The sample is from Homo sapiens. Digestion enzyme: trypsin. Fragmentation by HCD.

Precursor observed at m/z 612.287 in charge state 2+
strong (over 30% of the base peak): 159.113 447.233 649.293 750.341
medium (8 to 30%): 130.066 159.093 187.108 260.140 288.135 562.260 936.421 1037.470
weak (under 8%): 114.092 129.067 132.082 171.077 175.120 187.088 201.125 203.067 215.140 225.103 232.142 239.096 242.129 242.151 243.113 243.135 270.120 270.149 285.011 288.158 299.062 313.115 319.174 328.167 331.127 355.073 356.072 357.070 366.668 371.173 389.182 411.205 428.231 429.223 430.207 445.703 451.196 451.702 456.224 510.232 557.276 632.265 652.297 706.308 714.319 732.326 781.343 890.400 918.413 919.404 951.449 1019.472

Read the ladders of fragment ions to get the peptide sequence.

Converting the precursor at m/z 612.287 (2+) to neutral mass gives 1222.559 Da.

y series | from C-terminus | start H2O + H+ (19.018):
y1 175.120: +156.102 = R
y2 232.142: +57.022 = G
y3 319.174: +87.032 = S
y4 447.233: +128.059 = Q
y5 562.260: +115.027 = D
y6 649.293: +87.033 = S
y7 750.341: +101.048 = T
y8 936.421: +186.080 = W
y9 1037.470: +101.049 = T
Remaining mass between the last y ion and MH+: 186.10 = possibly W, or S + V (order not shown)

b series from the N-terminal end, starting value H+ (1.007):
b2 187.108: +186.101 = possibly S + V (order not shown)
b3 288.158: +101.050 = T

So far the sequence reads {186.101}TWTSDQSGR, with masses in place of the unread parts.

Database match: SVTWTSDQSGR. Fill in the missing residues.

SV accounts for the 186.101 gap (calc. 186.100).
The whole peptide comes to 1222.558 Da, against 1222.559 measured.

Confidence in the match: confident, 99%
Marked peaks: y1 (175.120), y2 (232.142), y3 (319.174), y4 (447.233), y5 (562.260), y6 (649.293), y7 (750.341), y8 (936.421), y9 (1037.470), b2 (187.108), b3 (288.158), y4-H2O (429.223), y4-NH3 (430.207), y6-NH3 (632.265), y7-H2O (732.326), y7-H2O(2+) (366.668), y8-H2O (918.413), y9-H2O(2+) (510.232), b3-H2O (270.149), b4-H2O (456.224), b5-H2O (557.276), a2 (159.113), VT internal (201.125), SD internal (203.067), TW-CO internal (260.140), TW internal (288.135), SDQ-H2O internal (313.115), SDQ internal (331.127), TWT-H2O internal (371.173), TWT internal (389.182), imm. W (159.093)